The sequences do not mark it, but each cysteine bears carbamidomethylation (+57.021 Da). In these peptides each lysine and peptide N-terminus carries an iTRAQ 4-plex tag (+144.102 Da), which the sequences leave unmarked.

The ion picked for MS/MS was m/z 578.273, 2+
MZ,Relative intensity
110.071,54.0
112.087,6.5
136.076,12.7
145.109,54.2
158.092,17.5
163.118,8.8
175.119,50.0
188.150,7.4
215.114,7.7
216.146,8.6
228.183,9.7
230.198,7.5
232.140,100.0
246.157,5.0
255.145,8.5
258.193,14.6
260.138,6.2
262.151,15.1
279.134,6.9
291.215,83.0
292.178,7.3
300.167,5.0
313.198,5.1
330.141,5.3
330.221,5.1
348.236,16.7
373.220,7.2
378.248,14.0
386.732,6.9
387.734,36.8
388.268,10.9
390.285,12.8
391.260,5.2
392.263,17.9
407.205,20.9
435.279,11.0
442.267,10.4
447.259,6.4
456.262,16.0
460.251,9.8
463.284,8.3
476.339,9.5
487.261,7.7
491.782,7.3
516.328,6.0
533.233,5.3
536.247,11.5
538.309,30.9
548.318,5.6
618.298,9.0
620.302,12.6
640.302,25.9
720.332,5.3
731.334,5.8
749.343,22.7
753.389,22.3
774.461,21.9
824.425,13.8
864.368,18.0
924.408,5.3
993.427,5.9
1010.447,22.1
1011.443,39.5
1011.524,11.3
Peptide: FDETTADGR
Assignment confidence: 99%
PTMs: only the fixed ones
Elemental formula: C45[13C]3H74N13[15N]O19
Matched intensity: 33%
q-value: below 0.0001
Protein match: Fatty acid-binding protein 5 (Fabp5, Q05816)
Protein's organism: Mus musculus
Measured neutral mass: 1154.531 Da
Order not shown by the fragments: T4-D7
What each peak is:
112.087: imm R-NH3
145.109: cleaved tag
158.092: y1-NH3
175.119: y1
215.114: y2-NH3
232.140: y2
292.178: b1
330.141: y3-NH3
407.205: b2
536.247: b3
620.302: y6
720.332: b5-H2O
731.334: y7-H2O
749.343: y7
864.368: y8
924.408: b7

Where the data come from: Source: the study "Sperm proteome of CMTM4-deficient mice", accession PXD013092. The sample is from Mus musculus. Sample conditions: material: sperm; itraq mix: Cmtm4 knockout and wild type. The proteins were cleaved with trypsin. MS used: Q Exactive.